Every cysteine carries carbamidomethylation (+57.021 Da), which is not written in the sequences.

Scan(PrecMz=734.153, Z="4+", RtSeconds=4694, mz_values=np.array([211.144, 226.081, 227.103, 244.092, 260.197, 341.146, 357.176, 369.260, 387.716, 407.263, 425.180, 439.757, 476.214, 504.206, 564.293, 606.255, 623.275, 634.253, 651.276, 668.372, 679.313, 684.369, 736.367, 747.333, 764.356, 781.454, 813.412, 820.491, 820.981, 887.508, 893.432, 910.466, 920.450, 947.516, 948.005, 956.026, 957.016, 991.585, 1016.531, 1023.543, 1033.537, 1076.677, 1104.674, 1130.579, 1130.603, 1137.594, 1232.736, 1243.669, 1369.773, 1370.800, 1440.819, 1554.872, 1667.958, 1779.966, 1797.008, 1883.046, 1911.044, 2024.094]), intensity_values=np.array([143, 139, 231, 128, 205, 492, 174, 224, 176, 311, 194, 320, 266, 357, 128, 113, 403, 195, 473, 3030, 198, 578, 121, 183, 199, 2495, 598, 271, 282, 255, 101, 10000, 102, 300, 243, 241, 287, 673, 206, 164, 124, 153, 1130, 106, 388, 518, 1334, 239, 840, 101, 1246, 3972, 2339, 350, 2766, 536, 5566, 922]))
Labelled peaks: 260.197 is y2, 407.263 is y3, 684.369 is y5, 813.412 is y6, 910.466 is y7, 1023.543 is y8, 1137.594 is y9, 369.260 is b3, 668.372 is b6, 781.454 is b7, 439.757 is b8(2+), 991.585 is b9, 1104.674 is b10, 1232.736 is b11, 1440.819 is b13, 1554.872 is b14, 1667.958 is b15, 1797.008 is b16, 1911.044 is b17, 956.026 is b17(2+), 893.432 is y7-NH3, 1779.966 is b16-NH3, 947.516 is b17-NH3(2+), 1076.677 is a10, 1883.046 is a17, 211.144 is int IP, 226.081 is int EN-H2O, 227.103 is int PE, 244.092 is int EN, 341.146 is int PEN, 357.176 is int NIE, 425.180 is int NYF, 504.206 is int PENY, 651.276 is int PENYF, 764.356 is int PENYFL
Top candidate: VLRPSDIPLIQHANIENLPENYFLK [near certain]
Calculated mass: 2932.5811 Da | Matched intensity: 87% | Cleavages seen: 17 of 24 | Protein: N-acetyltransferase domain-containing protein (SMACR_05534, A0A8S8ZZ98) | Location: 5-29 | Protein's organism: Sordaria macrospora | Order not shown by the fragments: V1-R3, P4-D6, H12-A13, N21-Y22, L24-K25

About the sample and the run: The sample material stems from Sordaria macrospora. Experimental condition: strain: R19027 (wild type); genotype: wild type; genome: PRJNA391581; material: mycelium; time: 7 days; medium: BMM liquid medium; method: trypsin digestion, pH 8. Proteins were proteolysed with trypsin.